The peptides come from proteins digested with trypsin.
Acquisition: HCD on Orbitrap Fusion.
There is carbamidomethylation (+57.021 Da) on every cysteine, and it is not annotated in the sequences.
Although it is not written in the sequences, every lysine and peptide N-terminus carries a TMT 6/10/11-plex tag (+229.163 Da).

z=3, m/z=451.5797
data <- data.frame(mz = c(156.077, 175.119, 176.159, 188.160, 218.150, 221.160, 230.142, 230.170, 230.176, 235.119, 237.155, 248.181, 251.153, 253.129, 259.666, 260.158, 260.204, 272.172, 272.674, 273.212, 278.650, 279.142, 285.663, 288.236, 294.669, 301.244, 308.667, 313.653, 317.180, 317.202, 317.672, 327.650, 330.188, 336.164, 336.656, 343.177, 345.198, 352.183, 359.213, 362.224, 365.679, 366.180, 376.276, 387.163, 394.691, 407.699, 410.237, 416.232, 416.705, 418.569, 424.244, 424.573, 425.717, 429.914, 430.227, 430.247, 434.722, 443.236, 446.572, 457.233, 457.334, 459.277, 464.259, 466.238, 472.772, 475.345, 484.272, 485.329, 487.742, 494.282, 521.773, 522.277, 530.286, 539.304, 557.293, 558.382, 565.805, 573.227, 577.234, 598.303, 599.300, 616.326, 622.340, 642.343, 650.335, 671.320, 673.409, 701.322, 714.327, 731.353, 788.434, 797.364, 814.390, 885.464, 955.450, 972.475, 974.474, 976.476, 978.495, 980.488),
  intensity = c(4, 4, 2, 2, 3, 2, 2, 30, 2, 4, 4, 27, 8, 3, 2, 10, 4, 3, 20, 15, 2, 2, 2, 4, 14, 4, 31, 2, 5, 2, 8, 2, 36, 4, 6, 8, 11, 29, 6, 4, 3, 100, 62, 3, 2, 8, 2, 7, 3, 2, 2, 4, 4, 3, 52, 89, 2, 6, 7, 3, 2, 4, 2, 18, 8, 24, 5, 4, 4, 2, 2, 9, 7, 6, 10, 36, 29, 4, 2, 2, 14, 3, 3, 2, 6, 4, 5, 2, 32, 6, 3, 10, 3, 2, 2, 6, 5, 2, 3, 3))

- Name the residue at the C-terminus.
  Lysine (K)

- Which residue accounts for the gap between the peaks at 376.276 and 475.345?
  Observed 99.069, residue mass 99.068, matched to valine (V).

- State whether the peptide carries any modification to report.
  Modified: yes (oxidation on M5).

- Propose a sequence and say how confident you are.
  DRDDM[+15.9949]VK
Probability correct: 99%

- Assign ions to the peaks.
  376.276  y1
475.345  y2
345.198  b1
251.153  b2^2+
616.326  b3
308.667  b3^2+
731.353  b4
366.180  b4^2+
457.334  y2-H2O
558.382  y3-CH4SO
673.409  y4-CH4SO
788.434  y5-CH4SO
484.272  b2-NH3
599.300  b3-NH3
714.327  b4-NH3
814.390  b5-CH4SO
317.202  a1
430.247  precursor-CH4SO^3+
387.163  internal RDD
230.170  intact tag

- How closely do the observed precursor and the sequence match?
  m/z (calc) = 451.5797; error = +0.1 ppm.

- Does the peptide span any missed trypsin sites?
  Yes: after R2 (1 in all).